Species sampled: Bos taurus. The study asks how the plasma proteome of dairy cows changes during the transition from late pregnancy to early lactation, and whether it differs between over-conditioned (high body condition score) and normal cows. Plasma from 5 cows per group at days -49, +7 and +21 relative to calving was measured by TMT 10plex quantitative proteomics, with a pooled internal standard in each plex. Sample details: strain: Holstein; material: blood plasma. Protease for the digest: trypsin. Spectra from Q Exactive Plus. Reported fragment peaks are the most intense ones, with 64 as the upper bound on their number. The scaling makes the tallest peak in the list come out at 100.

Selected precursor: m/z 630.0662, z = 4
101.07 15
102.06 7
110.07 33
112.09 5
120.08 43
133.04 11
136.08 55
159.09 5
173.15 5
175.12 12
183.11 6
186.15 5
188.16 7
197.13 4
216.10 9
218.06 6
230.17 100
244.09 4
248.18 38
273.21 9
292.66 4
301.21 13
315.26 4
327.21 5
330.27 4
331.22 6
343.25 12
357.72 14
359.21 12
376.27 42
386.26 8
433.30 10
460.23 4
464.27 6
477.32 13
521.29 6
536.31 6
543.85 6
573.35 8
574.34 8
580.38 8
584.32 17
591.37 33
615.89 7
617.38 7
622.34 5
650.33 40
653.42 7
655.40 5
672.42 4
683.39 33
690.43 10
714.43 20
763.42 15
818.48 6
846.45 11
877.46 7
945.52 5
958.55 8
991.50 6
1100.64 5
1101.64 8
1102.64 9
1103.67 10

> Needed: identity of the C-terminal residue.
K, lysine.

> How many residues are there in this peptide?
18 amino acid residues.

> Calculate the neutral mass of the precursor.
2516.236 Da = 4 × (m/z − 1.00728).

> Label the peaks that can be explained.
101.07 = immonium Q, 102.06 = immonium E, 120.08 = immonium F, 133.04 = immonium C(cam), 230.17 = intact tag, 376.27 = y1, 464.27 = b2, 477.32 = y2, 521.29 = b3, 573.35 = y3-H2O, 574.34 = y3-NH3, 591.37 = y3, 622.34 = a4, 650.33 = b4, 672.42 = y4-H2O, 690.43 = y4, 763.42 = b5, 877.46 = b6, 991.50 = b7

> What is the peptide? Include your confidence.
[+229.1629]-FSGELNNEGC[+57.0215]FSQQVNTK[+229.1629]
Conf.: 99%

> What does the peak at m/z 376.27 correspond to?
mz=376.27; ion=y1; description=the last residue (K), charge 1+